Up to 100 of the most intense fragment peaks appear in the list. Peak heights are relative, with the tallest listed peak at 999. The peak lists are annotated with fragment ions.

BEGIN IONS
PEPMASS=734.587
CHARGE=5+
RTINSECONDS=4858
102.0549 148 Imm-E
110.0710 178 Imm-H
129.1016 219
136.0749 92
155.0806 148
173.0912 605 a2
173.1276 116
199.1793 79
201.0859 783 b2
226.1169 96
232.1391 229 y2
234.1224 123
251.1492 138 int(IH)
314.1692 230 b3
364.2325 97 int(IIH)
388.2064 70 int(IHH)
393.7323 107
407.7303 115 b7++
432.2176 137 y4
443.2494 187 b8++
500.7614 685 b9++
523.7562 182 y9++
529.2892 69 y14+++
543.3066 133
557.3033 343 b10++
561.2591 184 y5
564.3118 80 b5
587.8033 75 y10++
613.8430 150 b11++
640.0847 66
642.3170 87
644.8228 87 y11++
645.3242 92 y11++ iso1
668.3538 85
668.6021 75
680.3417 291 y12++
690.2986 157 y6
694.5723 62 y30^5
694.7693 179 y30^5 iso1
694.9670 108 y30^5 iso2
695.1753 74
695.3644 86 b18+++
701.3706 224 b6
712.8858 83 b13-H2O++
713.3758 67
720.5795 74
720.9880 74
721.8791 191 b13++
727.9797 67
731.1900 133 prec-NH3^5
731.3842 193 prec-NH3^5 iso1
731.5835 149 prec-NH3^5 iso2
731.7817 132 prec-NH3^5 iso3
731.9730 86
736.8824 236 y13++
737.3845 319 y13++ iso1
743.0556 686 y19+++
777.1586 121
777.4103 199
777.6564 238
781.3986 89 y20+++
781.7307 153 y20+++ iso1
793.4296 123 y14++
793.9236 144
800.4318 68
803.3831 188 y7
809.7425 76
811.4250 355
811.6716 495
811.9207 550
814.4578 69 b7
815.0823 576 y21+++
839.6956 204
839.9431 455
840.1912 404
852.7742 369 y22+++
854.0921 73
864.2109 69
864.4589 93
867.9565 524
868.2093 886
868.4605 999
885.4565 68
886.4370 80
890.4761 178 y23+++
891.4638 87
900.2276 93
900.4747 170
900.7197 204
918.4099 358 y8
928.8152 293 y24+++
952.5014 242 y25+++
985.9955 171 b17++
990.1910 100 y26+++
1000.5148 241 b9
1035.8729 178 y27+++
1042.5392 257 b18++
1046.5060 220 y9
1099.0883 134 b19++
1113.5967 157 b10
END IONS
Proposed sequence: AEIIHHLADLLTDQRDEILLANKKDLEEAEGR - high, 99%
PTMs: none
Monoisotopic mass: 3667.9170 Da
Intensity explained: 59%
Backbone bonds with an ion: 24 of 31
From protein: Delta-1-pyrroline-5-carboxylate synthase (ALDH18A1, P54886)
Precursor neutral mass: 3667.899 Da
Order not fixed by the main ion series: A1-E2, I4-H5, Q14-E17, A29-E30, G31-R32

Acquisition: The material is from Homo sapiens. Experimental condition: extract: whole proteome; method: triplex SILAC (light/medium/heavy), basic reversed-phase fractionation, Q Exactive; silac mix: light lenalidomide 1 uM, medium lenalidomide 10 uM, heavy DMSO; fraction: 19. Proteins were subjected to digestion with trypsin. MS2 fragmentation method: HCD.